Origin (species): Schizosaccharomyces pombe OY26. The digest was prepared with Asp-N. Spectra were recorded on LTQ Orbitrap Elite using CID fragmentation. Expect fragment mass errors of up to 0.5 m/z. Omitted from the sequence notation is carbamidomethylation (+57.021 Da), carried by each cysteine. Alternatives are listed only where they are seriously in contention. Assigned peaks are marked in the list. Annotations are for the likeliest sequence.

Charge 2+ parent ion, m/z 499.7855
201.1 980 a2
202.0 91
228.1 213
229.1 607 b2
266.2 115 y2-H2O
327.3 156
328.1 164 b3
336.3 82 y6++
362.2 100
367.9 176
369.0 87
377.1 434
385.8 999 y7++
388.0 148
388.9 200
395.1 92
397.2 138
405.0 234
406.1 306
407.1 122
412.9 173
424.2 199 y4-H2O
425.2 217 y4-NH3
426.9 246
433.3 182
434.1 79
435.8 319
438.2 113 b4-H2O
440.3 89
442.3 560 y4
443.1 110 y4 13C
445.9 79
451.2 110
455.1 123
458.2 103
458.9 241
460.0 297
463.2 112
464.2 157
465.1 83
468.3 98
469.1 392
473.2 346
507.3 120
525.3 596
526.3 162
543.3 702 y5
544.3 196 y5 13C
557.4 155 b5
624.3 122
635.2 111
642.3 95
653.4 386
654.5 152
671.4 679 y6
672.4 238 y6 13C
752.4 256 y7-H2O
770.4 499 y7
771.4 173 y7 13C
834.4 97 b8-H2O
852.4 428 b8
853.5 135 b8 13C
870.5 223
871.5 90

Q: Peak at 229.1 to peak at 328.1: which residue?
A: The peaks are 99.0 apart, matching valine (V) with residue mass 99.1.

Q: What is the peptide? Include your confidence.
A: DIVKTGTHK
ID confidence: 99%

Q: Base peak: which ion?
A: That's y7++ at m/z 385.8, in other words the last 7 residues (VKTGTHK), charge 2+.